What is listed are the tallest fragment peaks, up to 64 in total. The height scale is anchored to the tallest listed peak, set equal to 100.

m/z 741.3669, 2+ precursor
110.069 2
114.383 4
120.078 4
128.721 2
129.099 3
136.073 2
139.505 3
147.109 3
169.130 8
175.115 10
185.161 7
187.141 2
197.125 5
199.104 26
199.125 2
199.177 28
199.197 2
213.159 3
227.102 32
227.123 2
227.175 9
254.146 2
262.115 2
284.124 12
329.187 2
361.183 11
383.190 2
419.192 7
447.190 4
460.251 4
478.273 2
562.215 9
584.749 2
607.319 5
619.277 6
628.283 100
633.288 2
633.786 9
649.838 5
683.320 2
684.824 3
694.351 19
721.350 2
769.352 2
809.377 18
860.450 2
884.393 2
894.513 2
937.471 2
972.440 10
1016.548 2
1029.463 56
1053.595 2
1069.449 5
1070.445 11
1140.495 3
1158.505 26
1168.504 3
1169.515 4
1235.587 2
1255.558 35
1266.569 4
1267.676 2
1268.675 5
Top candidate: LLPEGYDSFVGER [confident, 99%]
Molecular formula: C67H100N16O22
Theoretical neutral mass: 1480.7198 Da
Bond coverage: 10 of 12
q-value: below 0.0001
Residues the ladder does not order: G11-R13
Fragment assignments:
361.183	y3
460.251	y4
607.319	y5
694.351	y6
809.377	y7
972.440	y8
1029.463	y9
1158.505	y10
1255.558	y11
628.283	y11++
684.824	y12++
227.175	b2
1140.495	y10-H2O
619.277	y11-H2O++
227.102	int(PE)
284.124	int(PEG)
447.190	int(PEGY)
562.215	int(PEGYD)
120.078	F immonium

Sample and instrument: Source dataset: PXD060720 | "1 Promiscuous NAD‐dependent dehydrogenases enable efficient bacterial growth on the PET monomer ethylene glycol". Source organism: Paracoccus denitrificans SD1. Sample conditions: material: cells. Proteolytic enzyme: trypsin. Instrument = Orbitrap Exploris 480; fragmentation = HCD.